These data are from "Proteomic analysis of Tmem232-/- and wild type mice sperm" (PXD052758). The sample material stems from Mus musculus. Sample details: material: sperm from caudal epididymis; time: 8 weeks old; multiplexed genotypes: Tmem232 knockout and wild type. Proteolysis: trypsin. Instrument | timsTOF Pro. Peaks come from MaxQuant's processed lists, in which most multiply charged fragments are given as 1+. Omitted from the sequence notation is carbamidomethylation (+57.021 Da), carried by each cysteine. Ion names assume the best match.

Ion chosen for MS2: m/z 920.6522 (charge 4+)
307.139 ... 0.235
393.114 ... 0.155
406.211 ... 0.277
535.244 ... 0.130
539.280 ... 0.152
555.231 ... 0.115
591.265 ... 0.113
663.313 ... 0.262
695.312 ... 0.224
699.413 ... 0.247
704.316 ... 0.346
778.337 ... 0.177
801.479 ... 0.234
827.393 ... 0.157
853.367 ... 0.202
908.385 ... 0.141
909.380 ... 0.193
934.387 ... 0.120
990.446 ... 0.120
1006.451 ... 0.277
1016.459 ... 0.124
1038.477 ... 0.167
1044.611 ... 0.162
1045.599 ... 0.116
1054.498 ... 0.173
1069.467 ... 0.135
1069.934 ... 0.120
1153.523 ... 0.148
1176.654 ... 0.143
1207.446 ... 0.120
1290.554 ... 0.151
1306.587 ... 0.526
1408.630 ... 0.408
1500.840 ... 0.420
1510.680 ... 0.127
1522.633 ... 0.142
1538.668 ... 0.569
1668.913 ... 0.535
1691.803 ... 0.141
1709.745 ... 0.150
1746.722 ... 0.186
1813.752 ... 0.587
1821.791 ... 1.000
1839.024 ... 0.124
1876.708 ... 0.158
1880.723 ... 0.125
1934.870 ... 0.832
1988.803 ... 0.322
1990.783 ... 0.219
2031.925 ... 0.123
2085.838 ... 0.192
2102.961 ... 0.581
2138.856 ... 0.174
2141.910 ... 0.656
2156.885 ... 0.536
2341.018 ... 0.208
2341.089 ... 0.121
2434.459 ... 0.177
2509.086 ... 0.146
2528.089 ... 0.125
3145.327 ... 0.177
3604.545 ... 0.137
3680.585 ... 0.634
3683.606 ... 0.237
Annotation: 307.14 y2 | 406.21 y3 | 535.24 y4 | 663.31 y5 | 778.34 y6 | 1006.45 y8 | 1153.52 y9 | 1691.80 y15 | 2141.91 y19 | 1054.50 b9 | 1306.59 b11 | 704.32 b12++ | 1538.67 b13 | 1988.80 b17 | 2085.84 b18 | 2156.89 b19 | 2341.02 b21 | 3145.33 b28 | 695.31 b12-H2O++ | 853.37 b15-NH3++ | 2138.86 b19-H2O | 1069.93 b19-H2O++ | 2509.09 b23-H2O | 1510.68 a13 | 539.28 internal PAIAAD
Candidates, best first: {"KAHCLSEVEHDTMP[Oxidation]ADLPAIAADFVEDQEVCK with a calcium ion in place of two protons (+37.947 Da) (unlocalised)": "unlikely, 35%", "something unlisted": "likely, 65%"}